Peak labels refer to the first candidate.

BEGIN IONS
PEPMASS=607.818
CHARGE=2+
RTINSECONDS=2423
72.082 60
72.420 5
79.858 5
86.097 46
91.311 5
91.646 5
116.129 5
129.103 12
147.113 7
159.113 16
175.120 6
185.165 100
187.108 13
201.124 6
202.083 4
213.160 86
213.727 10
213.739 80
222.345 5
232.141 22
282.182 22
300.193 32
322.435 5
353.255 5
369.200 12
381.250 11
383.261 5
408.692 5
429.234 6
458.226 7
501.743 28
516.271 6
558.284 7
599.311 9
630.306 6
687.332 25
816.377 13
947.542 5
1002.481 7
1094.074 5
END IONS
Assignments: {"175.12": "y1", "232.14": "y2", "369.20": "y3", "516.27": "y4", "630.31": "y5", "687.33": "y6", "816.38": "y7", "408.69": "y7^2+", "458.23": "y8^2+", "1002.48": "y9", "501.74": "y9^2+", "558.28": "y10^2+", "213.16": "b2", "300.19": "b3", "282.18": "b3-H2O", "381.25": "b4-H2O", "185.17": "a2", "599.31": "precursor-NH3^2+", "159.11": "internal SV-CO", "187.11": "internal SV", "201.12": "internal LS", "429.23": "internal LSVE", "72.08": "imm. V", "86.10": "imm. L/I"}
Match: VLSVEGNFHGR
Confidence: near certain
Formula: C53H83N17O16 | Intensity explained: 77% | Cleavages seen: 10 of 10 | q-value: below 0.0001 | From protein: Ornithine aminotransferase (CNAG_05134, J9VP99) | Observed mass: 1213.621 Da | Residues the ladder does not order: none

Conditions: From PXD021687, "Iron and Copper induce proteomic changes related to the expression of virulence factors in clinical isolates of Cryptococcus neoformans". organism=Cryptococcus neoformans VNI. Conditions of this sample: strain: clinical isolate 2807 (VNI); material: cytoplasmic protein extract of yeast cells; medium: minimal medium. Cleaved with trypsin. The instrument in this experiment was Q Exactive HF.